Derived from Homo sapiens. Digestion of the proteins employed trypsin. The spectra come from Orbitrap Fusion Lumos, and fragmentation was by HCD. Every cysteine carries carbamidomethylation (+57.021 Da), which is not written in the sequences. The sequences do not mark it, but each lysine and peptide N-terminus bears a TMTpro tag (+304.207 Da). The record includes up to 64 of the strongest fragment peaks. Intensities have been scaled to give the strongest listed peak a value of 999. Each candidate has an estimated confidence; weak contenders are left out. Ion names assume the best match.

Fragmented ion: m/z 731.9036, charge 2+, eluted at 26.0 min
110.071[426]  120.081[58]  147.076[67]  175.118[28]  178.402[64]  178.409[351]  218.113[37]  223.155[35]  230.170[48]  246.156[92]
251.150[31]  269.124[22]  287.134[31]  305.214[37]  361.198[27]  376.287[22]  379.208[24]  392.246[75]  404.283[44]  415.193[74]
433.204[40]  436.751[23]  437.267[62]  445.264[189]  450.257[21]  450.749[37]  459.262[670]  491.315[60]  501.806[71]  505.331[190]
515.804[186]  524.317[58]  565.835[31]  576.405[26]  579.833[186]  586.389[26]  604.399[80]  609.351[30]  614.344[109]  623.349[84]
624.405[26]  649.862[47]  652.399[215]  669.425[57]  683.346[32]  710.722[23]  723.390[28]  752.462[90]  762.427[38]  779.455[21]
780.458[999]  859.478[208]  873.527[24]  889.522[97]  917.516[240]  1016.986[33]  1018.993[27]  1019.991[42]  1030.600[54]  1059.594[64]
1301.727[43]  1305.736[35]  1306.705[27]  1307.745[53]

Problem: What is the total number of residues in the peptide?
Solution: Peptide length = 10 residues.

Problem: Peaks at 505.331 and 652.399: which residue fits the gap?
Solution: The spacing of 147.068 matches phenylalanine (F), whose residue mass is 147.068.

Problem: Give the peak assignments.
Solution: 147.076: y1; 218.113: y2; 433.204: y4; 683.346: y6; 392.246: b1; 505.331: b2; 652.399: b3; 780.458: b4; 917.516: b5; 459.262: b5 2+; 1030.600: b6; 515.804: b6 2+; 579.833: b7 2+; 623.349: b8 2+; 287.134: y3-H2O; 415.193: y4-H2O; 450.257: b5-H2O 2+; 450.749: b5-NH3 2+; 614.344: b8-H2O 2+; 649.862: b9-H2O 2+; 624.405: a3; 752.462: a4; 889.522: a5; 723.390: parent-NH3 2+; 223.155: internal HI-CO; 251.150: internal HI; 379.208: internal QHI; 110.071: imm. H; 120.081: imm. F; 305.214: whole tag

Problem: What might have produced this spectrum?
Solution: SIFQHIQSAQ
Conf.: 0.99

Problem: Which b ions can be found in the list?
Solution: b1, b2, b3, b4, b5, b6, b7 and b8.

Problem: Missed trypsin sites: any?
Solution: No site was missed.

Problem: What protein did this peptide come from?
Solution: Thyroid hormone receptor-associated protein 3 (THRAP3, Q9Y2W1), residues 609 to 618.